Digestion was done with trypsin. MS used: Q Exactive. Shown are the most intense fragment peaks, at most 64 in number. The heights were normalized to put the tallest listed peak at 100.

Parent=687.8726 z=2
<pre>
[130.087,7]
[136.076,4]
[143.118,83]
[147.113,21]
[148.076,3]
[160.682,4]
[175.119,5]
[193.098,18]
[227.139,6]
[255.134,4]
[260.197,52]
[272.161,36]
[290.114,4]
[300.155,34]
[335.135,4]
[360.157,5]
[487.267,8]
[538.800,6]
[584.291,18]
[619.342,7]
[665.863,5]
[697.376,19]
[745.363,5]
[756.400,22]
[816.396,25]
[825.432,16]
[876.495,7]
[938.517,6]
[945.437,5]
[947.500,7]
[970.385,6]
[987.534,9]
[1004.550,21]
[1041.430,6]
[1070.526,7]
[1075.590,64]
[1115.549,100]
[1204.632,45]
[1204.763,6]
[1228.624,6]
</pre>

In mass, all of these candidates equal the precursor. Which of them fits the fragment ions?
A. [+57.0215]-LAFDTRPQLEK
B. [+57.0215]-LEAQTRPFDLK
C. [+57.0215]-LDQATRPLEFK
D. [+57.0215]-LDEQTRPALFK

[+57.0215]-LEAQTRPFDLK, labeled B. Matching the b and y ions to the spectrum gives 3 for A, 11 for B, 3 for C and 3 for D.

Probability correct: 85%
Peak identities:
- y1+ +K, 147.113
- y2+ +L, 260.197
- y5+ +PFD, 619.342
- y7+ +TR, 876.495
- y8+ +Q, 1004.550
- y9+ +A, 1075.590
- y10+ +E, 1204.632
- b2+ +[+57.0215]-LE, 300.155
- b6+, 756.400
- b9+ +PFD, 1115.549
- b10+ +L, 1228.624
- y1-NH3+, 130.087
- y8-NH3+, 987.534
- a1+, 143.118
- a2+, 272.161
- int. PFD, 360.157